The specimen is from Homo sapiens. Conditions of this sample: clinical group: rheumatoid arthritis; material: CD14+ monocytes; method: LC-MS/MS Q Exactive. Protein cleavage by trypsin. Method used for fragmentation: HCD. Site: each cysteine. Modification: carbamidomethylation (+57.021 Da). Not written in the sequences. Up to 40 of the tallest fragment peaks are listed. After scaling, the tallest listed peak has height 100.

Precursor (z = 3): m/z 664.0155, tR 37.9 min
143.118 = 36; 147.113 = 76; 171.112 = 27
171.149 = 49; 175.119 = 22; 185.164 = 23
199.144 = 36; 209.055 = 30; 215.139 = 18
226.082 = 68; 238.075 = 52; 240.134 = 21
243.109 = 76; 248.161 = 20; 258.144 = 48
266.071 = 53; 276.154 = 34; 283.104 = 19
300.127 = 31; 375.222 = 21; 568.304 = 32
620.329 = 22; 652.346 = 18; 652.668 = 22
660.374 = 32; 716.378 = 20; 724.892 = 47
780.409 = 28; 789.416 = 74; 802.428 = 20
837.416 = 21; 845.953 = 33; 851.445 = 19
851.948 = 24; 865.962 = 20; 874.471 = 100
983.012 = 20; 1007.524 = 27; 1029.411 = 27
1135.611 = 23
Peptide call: NQGIEEALKNRNFTVEK (99%)
Elemental formula: C85H140N26O29
Theoretical neutral mass: 1989.0280 Da
Precursor error: -1.6 ppm
Matched intensity: 64%
From protein: Vinculin (VCL, P18206)
Taxon: Homo sapiens
Observed mass: 1989.025 Da
Order not shown by the fragments: N1-Q2, A7-L8, N10-T14
Matched peaks:
y15++	874.471
y1	147.113
b2	243.109
y13++	789.416
b2-NH3	226.082
y2-H2O	258.144
y12++	724.892
internal GI-CO	143.118
y2	276.154
y14++	845.953
y11++	660.374
y9++	568.304
b3	300.127
y13-H2O++	780.409
internal GI	171.112
y8	1007.524
y9	1135.611
y3	375.222
b8-H2O	837.416
y15-NH3++	865.962
y12-NH3++	716.378
b3-NH3	283.104